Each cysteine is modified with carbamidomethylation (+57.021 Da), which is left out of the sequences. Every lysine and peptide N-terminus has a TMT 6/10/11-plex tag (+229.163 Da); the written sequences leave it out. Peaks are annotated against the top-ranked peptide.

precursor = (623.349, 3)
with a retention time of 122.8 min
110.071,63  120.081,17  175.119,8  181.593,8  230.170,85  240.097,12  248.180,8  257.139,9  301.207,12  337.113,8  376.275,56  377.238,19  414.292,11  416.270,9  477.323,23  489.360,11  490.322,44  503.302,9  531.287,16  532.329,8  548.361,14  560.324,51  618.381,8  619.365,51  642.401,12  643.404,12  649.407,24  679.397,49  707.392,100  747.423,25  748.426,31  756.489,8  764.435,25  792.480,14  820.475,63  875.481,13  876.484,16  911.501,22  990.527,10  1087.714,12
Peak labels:
| m/z | ion |
|---|---|
| 376.28 | y1 +K |
| 477.32 | y2 +T |
| 548.36 | y3 +A |
| 649.41 | y4 +T |
| 764.44 | y5 +D |
| 911.50 | y6 +F |
| 416.27 | b2 +SV |
| 503.30 | b3 +S |
| 560.32 | b4 +G |
| 707.39 | b5 +F |
| 820.48 | b6 +L |
| 532.33 | a4 |
| 679.40 | a5 |
| 792.48 | a6 |
| 110.07 | immonium H |
| 120.08 | immonium F |
| 230.17 | tag ion |
Shortlist:
  SVSGFLHFDTATK (confidence 0.99)
Mods: only the fixed ones; Theoretical neutral mass: 1867.0245 Da; Matched intensity: 64%; Protein: Nuclear pore complex protein Nup205 (NUP205, A0A0B8RZB4); Taxon: Sus scrofa; Observed mass: 1867.025 Da

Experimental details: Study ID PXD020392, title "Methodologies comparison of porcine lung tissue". The sample was taken from Sus scrofa domesticus. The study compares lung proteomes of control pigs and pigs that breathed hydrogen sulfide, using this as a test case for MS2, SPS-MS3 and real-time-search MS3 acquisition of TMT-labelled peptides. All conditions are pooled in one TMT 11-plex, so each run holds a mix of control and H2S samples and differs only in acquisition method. Sample conditions: material: lung tissue; tmt mix: control and hydrogen sulfide inhalation lung samples; fraction: fraction 4. Peptides were produced with trypsin as the protease. Run on Orbitrap Fusion Lumos, fragmented with HCD.